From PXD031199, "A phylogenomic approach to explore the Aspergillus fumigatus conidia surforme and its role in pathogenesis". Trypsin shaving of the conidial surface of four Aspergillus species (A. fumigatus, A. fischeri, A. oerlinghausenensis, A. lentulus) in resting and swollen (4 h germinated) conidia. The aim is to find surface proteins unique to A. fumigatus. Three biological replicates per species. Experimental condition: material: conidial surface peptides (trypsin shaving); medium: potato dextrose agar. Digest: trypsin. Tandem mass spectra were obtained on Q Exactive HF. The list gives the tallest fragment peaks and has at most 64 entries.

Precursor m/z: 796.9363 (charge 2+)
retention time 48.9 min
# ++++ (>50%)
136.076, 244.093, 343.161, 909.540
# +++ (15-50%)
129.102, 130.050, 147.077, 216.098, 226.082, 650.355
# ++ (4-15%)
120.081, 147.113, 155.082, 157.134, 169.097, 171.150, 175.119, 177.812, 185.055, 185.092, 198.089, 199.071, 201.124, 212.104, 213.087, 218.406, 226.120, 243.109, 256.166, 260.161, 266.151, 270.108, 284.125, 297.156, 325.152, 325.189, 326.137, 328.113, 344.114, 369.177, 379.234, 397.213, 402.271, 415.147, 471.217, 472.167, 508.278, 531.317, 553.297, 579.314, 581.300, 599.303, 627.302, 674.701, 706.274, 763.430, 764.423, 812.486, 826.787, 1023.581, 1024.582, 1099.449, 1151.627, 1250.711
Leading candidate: NEVVGANPPALEAAIK
ID confidence: 0.99
Alternative assignments: -
Modified residues: none | Chemical formula: C70H117N19O23 | Theoretical neutral mass: 1591.8570 Da | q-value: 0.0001 | Observed mass: 1591.858 Da | Peptide ends: one end was not made by the enzyme | Order taken from the database: N1-E2, V4-A6, P9-L11, A13-I15
Annotation: y1-H2O 129.10, y1 147.11, internal-PA 169.10, internal-NP 212.10, a2 216.10, b2-H2O 226.08, internal-GAN 243.11, b2 244.09, internal-VVG 256.17, internal-PPA 266.15, b3-H2O 325.15, b3-NH3 326.14, b3 343.16, internal-PPAL 379.23, y4 402.27, internal-PPALE 508.28, y5 531.32, internal-PALEAA 553.30, internal-PPALEA 579.31, y8 812.49, y9 909.54, y10 1023.58, y10 M+1 1024.58, y13 1250.71